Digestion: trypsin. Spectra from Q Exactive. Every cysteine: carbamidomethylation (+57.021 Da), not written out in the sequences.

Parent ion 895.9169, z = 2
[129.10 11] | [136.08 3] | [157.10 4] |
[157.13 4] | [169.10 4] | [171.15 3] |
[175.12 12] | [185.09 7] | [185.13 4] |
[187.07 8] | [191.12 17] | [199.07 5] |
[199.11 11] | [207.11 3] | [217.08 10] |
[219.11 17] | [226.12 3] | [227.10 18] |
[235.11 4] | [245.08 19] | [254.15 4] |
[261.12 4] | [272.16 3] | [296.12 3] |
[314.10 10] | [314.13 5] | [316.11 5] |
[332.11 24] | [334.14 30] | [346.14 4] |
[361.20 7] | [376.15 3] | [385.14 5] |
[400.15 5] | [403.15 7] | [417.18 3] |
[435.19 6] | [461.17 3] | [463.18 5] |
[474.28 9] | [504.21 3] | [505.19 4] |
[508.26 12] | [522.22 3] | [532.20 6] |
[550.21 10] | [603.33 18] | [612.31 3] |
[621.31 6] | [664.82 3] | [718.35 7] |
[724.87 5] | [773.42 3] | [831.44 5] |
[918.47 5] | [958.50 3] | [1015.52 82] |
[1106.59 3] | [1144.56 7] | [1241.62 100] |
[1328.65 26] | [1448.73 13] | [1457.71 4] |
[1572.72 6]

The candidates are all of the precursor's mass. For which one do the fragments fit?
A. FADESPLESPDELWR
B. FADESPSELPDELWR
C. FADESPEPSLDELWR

Option C. Count the b and y ions that match: 16 for A, 16 for B and 19 for C.

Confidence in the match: secure
Fragment matches: 157.10 internal-SP-28, 175.12 y(1), 185.09 internal-SP, 187.07 internal-AD, 191.12 a(2), 199.07 internal-ES-18, 199.11 internal-PE-28, 217.08 internal-ES, 219.11 b(2), 227.10 internal-PE, 245.08 internal-DE, 296.12 internal-ESP-18, 314.10 internal-DES-18, 314.13 internal-ESP, 316.11 internal-ADE, 332.11 internal-DES, 334.14 b(3), 361.20 y(2), 435.19 a(4), 463.18 b(4), 474.28 y(3), 508.26 y(8)(2+), 522.22 a(5), 532.20 b(5)-18, 550.21 b(5), 603.33 y(4), 612.31 y(10)-18(2+), 621.31 y(10)(2+), 664.82 y(11)(2+), 718.35 y(5), 831.44 y(6), 918.47 y(7), 1015.52 y(8), 1144.56 y(9), 1241.62 y(10), 1328.65 y(11), 1572.72 y(13)